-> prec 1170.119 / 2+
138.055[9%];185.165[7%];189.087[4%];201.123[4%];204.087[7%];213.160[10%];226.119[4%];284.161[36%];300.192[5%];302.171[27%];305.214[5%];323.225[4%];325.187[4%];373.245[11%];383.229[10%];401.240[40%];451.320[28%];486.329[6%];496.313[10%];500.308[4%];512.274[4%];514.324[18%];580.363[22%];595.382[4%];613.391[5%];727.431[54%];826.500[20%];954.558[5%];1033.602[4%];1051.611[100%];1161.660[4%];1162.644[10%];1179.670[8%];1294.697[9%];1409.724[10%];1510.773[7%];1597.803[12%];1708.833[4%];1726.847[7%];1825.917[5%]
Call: TSLVIVESTDDQPQVFEK(+304.21) (prob. 99%)
Modifications: a TMTpro tag on K18; Intensity explained: 95%; Bond coverage: 16 of 17; Observed mass: 2338.223 Da
Matched peaks: 451.320 [y(1)]; 580.363 [y(2)]; 727.431 [y(3)]; 826.500 [y(4)]; 954.558 [y(5)]; 1051.611 [y(6)]; 1179.670 [y(7)]; 1294.697 [y(8)]; 1409.724 [y(9)]; 1510.773 [y(10)]; 1597.803 [y(11)]; 1726.847 [y(12)]; 1825.917 [y(13)]; 189.087 [b(2)]; 302.171 [b(3)]; 401.240 [b(4)]; 514.324 [b(5)]; 613.391 [b(6)]; 1033.602 [y(6)-H2O]; 1161.660 [y(7)-H2O]; 1162.644 [y(7)-NH3]; 1708.833 [y(12)-H2O]; 284.161 [b(3)-H2O]; 383.229 [b(4)-H2O]; 496.313 [b(5)-H2O]; 595.382 [b(6)-H2O]; 373.245 [a(4)]; 486.329 [a(5)]; 185.165 [internal LV-CO]; 201.123 [internal SL]; 213.160 [internal LV]; 226.119 [internal QP]; 300.192 [internal SLV]; 325.187 [internal PQV]; 305.214 [intact tag]

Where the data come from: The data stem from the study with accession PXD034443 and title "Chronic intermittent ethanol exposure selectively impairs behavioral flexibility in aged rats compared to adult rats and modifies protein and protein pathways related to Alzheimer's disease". Sample source (organism): Rattus norvegicus. Experimental condition: material: hippocampus; time: aged (70 weeks old at start); tmt mix: ethanol gavage and water gavage rats; fraction: 13. For digestion, trypsin was used. Run on Q Exactive HF.